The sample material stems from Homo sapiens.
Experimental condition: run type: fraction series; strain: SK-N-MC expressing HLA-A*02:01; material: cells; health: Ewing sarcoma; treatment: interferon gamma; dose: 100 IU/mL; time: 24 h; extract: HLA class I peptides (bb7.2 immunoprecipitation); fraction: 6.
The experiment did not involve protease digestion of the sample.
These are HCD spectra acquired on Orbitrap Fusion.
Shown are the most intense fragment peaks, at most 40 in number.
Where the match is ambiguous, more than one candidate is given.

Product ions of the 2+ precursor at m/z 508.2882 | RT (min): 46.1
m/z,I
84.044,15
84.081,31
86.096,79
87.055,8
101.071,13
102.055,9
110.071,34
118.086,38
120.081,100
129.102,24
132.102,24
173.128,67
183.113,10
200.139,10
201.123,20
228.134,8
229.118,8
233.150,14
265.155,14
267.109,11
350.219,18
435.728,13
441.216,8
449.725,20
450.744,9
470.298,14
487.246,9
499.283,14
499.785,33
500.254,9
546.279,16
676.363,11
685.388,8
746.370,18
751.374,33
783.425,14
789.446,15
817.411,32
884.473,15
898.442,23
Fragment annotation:
132.10  y1
233.15  y2
546.28  y5
470.30  b4
783.43  b7
884.47  b8
499.28  precursor-H2O++
84.04  Imm-E-H2O
84.08  Imm-K-NH3
86.10  Imm-L/I
102.06  Imm-E
Likeliest peptide: KVLEPSETL
Confidence: 0.90
Mods: none; Calculated mass: 1014.5597 Da; Protein: Protein SON (SON, P18583); Protein positions: 298-306; Organism: Homo sapiens; Precursor neutral mass: 1014.562 Da; Residues whose order the peaks leave open: K1-E4, P5-E7